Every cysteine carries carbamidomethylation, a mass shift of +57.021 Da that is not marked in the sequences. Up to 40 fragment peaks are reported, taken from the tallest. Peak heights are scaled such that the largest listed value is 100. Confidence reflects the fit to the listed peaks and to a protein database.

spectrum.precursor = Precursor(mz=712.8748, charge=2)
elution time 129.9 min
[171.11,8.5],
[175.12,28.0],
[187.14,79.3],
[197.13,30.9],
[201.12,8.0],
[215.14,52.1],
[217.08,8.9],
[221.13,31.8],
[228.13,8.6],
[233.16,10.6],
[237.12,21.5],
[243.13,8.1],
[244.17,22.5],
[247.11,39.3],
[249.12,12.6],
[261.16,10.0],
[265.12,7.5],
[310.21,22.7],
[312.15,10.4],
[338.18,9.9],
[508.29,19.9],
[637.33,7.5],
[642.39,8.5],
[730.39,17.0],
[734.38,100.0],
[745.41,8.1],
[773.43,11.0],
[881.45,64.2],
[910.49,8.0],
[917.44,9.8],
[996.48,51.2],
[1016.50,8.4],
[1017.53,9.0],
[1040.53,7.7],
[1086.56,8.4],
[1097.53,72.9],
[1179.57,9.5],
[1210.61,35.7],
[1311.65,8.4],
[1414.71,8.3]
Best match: LTLTDFPEGIYR
Estimated confidence: 99%
Modified residues: none
Calculated mass: 1423.7347 Da
Error: +0.2 ppm
Intensity explained: 66%
Source protein: Mg(2+) transport ATPase (mgtC, O66755)
Position in protein: 163-174
Species: Aquifex aeolicus
Assignments: y6 (734.38) | a2 (187.14) | y9 (1097.53) | y7 (881.45) | b2 (215.14) | y8 (996.48) | y10 (1210.61) | b2-18 (197.13) | y1 (175.12) | b3-18 (310.21) | y4 (508.29) | y2 (338.18) | TD internal (217.08) | GI internal (171.11) | y11 (1311.65) | y5 (637.33)

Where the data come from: This one is from Aquifex aeolicus. Sample conditions: strain: VF5; material: cells; medium: SME mineral medium with thiosulfate under H2/CO2; time: late exponential phase; extract: total protein extract (5% SDS), S-Trap digestion. Proteolysis was carried out with trypsin. Instrument and fragmentation method: Q Exactive, HCD.